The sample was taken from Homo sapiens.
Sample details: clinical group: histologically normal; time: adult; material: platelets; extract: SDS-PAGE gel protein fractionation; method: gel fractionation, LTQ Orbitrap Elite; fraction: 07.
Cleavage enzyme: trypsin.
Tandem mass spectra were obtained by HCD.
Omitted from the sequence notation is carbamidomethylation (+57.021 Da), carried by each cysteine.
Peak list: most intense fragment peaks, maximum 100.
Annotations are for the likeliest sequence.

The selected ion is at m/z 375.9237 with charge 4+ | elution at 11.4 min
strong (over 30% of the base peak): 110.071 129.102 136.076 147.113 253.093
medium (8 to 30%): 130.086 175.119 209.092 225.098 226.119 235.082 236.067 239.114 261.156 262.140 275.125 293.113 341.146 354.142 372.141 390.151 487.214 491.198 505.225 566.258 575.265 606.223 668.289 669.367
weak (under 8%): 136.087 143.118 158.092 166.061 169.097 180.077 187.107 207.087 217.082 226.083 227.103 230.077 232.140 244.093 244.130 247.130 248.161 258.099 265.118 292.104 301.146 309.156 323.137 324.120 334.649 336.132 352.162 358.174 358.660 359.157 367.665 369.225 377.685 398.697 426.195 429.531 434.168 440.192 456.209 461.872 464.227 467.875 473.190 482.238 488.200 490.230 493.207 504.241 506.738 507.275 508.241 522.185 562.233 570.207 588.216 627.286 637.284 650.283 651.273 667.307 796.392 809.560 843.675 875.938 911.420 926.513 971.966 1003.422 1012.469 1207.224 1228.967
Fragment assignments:
147.113 y1 +K
262.140 y2 +N[Deamidated]
505.225 y4 +EN
668.289 y5 +Y
334.649 y5^2+
796.392 y6 +K
398.697 y6^2+
911.420 y7 +D
456.209 y7^2+
1012.469 y8 +T
506.738 y8^2+
575.265 y9^2+ +H
429.531 y10^3+ +H
467.875 y11^3+ +D
352.162 b3 +VDH
129.102 y1-H2O
130.086 y1-NH3
244.130 y2-H2O
358.174 y3-H2O
359.157 y3-NH3
487.214 y4-H2O
488.200 y4-NH3
650.283 y5-H2O
651.273 y5-NH3
566.258 y9-H2O^2+
187.107 a2
336.132 int HTD-H2O
354.142 int HTD
390.151 int DHH
482.238 int HTDK
491.198 int DHHT
508.241 int TDKY
522.185 int YENN[Deamidated]
110.071 H immonium
136.076 Y immonium
Shortlist:
  VDHHTDKYENN[Deamidated]K (90%)
  VDHHTDKYEN[Deamidated]NK (10%)
The doubt is over which residue is modified.
Modifications: deamidation on N11
Monoisotopic mass: 1499.6641 Da
Error: +1.1 ppm
Intensity explained: 52%
Cleavages seen: 10 of 11
Protein: Coagulation factor XIII A chain (F13A1, P00488)
Residues: 63-74
Precursor neutral mass: 1499.666 Da
Residues whose order the peaks leave open: E9-N10